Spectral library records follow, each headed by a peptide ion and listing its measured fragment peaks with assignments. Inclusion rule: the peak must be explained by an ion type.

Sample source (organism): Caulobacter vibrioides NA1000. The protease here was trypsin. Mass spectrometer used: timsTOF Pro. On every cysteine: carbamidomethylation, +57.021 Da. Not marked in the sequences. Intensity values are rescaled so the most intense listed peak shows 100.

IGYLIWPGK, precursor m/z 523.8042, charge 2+
301.187 = 100 y3
334.181 = 7 b3
419.266 = 19 a4
447.258 = 23 b4
470.240 = 12 y4-NH3
487.266 = 90 y4
560.342 = 4 b5
576.317 = 19 internal-YLIW
600.351 = 71 y5
713.436 = 46 y6
876.502 = 20 y7
933.519 = 86 y8
Chance of being right: 99%

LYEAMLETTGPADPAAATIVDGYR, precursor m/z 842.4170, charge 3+
249.160 = 13 a2
277.153 = 10 b2
293.113 = 11 internal-YE
311.169 = 10 internal-PAAA
364.150 = 18 internal-YEA
395.204 = 28 y3
452.212 = 20 internal-PADPA
477.236 = 26 b4
495.187 = 20 internal-YEAM
510.229 = 41 y4
558.297 = 57 y11-H2O++
567.297 = 36 y11++
580.278 = 35 a5
608.270 = 84 b5
609.299 = 100 y5
660.330 = 13 y13++
708.862 = 16 y14++
722.380 = 76 y6
823.435 = 86 y7
850.400 = 30 b7
894.466 = 33 y8
959.488 = 23 y19++
965.505 = 26 y9
1034.492 = 39 b9-H2O
1036.542 = 45 y10
1060.526 = 13 y21++
Chance of being right: 99%

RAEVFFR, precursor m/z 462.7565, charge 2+
357.187 = 5 b3
439.231 = 2 b4-NH3
452.234 = 3 y3-NH3
456.258 = 7 b4
568.325 = 9 y4
575.328 = 10 a5
586.301 = 3 b5-NH3
603.332 = 8 b5
697.367 = 2 y5
722.403 = 6 a6
750.393 = 6 b6
768.397 = 7 y6
924.507 = 100 prec
Chance of being right: 99%

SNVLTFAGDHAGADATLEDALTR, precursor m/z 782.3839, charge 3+
202.081 = 9 b2
301.149 = 41 b3
386.240 = 3 a4
389.251 = 5 y3
397.208 = 9 b4-NH3
409.228 = 3 y7++
414.233 = 18 b4
459.750 = 2 y8++
460.293 = 2 y4
497.264 = 4 b5-H2O
498.255 = 4 b5-NH3
515.285 = 11 b5
575.313 = 17 y5
644.338 = 4 b6-H2O
704.361 = 18 y6
715.377 = 6 b7-H2O
720.864 = 3 y14++
755.848 = 3 b16-H2O++
756.337 = 3 b16-NH3++
776.714 = 13 prec-NH3+++
817.439 = 16 y7
918.488 = 9 y8
957.457 = 4 y19-H2O++
989.532 = 6 y9
1014.494 = 11 y20-NH3++
1232.622 = 4 y12
1427.681 = 6 b15
1528.696 = 8 b16
1612.752 = 18 y16
1683.799 = 23 y17
1830.862 = 42 y18
1931.912 = 100 y19
2044.996 = 89 y20
2144.062 = 34 y21
2345.133 = 14 prec
Chance of being right: 99%